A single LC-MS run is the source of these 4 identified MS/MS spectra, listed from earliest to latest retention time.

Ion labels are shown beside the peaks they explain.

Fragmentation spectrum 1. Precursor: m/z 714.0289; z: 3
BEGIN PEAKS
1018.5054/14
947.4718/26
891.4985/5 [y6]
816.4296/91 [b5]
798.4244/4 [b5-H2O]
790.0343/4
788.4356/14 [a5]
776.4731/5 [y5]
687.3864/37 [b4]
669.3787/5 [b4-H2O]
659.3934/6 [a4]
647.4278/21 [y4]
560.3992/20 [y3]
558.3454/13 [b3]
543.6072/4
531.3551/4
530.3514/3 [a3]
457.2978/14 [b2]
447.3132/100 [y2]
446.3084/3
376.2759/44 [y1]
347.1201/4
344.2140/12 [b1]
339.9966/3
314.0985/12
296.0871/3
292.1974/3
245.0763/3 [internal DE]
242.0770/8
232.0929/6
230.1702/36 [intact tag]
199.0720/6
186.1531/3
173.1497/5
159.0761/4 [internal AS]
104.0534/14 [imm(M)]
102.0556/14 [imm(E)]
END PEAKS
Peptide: [+229.1629]-NLTEEM[+15.9949]ASQDESIAK[+229.1629]
Assignment confidence: 99%
Molecular formula: C83[13C]8H152N20[15N]2O34S
Measured neutral mass: 2139.065 Da

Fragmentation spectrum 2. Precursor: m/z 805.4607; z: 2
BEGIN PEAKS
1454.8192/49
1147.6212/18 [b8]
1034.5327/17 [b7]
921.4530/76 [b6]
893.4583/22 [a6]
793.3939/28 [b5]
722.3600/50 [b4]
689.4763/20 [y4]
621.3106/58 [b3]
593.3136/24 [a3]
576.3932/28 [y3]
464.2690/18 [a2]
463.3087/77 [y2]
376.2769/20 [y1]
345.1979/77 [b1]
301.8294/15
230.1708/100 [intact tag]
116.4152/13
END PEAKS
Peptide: [+229.1629]-DFETAQLLSK[+229.1629]
Assignment confidence: 99%
Molecular formula: C67[13C]8H122N14[15N]2O22
Measured neutral mass: 1608.907 Da

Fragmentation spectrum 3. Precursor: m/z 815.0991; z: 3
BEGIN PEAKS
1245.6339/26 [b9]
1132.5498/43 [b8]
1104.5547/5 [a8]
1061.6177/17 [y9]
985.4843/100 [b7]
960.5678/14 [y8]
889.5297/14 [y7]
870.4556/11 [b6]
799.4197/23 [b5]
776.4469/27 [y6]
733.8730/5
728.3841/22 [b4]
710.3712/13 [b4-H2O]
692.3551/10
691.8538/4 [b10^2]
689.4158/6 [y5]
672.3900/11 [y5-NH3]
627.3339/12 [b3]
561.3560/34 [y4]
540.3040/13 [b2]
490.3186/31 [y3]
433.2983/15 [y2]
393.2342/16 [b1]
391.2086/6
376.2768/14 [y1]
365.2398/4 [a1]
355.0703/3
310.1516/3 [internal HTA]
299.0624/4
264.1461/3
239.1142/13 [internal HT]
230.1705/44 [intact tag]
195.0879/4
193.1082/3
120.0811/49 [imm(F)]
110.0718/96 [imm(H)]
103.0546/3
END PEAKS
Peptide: [+229.1629]-YFSTAADFIHTALSQAGGK[+229.1629]
Assignment confidence: 99%
Molecular formula: C106[13C]8H173N25[15N]2O32
Species: Danio rerio
Measured neutral mass: 2442.275 Da

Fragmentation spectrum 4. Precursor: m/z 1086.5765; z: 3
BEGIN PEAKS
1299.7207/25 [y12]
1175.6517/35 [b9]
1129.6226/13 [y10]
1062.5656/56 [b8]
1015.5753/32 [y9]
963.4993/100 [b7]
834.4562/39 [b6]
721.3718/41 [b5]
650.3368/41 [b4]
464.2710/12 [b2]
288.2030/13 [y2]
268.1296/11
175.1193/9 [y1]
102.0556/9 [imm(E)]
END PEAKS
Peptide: [+229.1629]-AYADALEVIPSTLAENAGLNPISTVTELR
Assignment confidence: 90%
Molecular formula: C141[13C]4H238N35[15N]O48
Species: Danio rerio
Measured neutral mass: 3256.708 Da

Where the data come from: Sample source (organism): Danio rerio. Sample details: material: testis; time: 21 days exposure. Cleavage enzyme: trypsin. Instrument = Q Exactive.